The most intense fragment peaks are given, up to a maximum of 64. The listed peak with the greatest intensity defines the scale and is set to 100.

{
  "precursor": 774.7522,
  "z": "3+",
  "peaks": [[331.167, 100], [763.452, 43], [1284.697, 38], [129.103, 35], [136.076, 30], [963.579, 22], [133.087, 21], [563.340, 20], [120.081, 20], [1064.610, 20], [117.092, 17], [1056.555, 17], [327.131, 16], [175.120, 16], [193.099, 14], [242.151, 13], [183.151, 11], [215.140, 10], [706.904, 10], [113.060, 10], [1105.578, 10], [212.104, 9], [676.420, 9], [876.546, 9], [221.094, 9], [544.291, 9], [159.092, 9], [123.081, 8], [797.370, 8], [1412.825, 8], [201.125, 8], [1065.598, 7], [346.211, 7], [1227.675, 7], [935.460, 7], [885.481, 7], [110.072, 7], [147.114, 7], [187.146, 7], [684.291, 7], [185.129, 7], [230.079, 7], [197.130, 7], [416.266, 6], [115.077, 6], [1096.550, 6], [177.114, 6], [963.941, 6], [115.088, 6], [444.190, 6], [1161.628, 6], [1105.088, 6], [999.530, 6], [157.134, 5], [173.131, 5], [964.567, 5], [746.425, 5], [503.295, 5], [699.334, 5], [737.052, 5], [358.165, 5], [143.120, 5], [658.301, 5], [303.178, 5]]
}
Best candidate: LPNDLEDLKGYTSLSLFLQR (confidence 0.99)
Mods: none
Precursor error: +3.5 ppm
Protein match: Laminin subunit alpha-3 (LAMA3, Q16787)
Organism: Homo sapiens
Fragment matches: 120.08 = immonium F, 136.08 = immonium Y, 173.13 = internal-SL-CO, 175.12 = y1, 183.15 = a2, 193.10 = internal-GY-CO, 201.13 = internal-SL, 212.10 = internal-PN, 221.09 = internal-GY, 230.08 = internal-ND, 242.15 = internal-LQ, 303.18 = y2, 327.13 = internal-PND, 358.17 = internal-DLE, 416.27 = y3, 563.34 = y4, 676.42 = y5, 684.29 = internal-PNDLED, 706.90 = y12++, 746.43 = y6-NH3, 763.45 = y6, 797.37 = b7, 876.55 = y7, 885.48 = y15++, 963.58 = y8, 999.53 = y17++, 1056.56 = y18++, 1064.61 = y9, 1096.55 = y19-NH3++, 1105.09 = y19++, 1161.63 = precursor++, 1227.68 = y10, 1284.70 = y11, 1412.83 = y12

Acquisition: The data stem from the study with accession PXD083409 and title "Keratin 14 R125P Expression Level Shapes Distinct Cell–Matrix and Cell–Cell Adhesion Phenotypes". The material is from Homo sapiens. The sample: material: integrin adhesion complexes from keratinocytes; time: 72 h culture; extract: DTBP-crosslinked integrin adhesion complex isolation, in-gel trypsin digestion. Protease used: trypsin. Mass spectrometer: Q Exactive HF.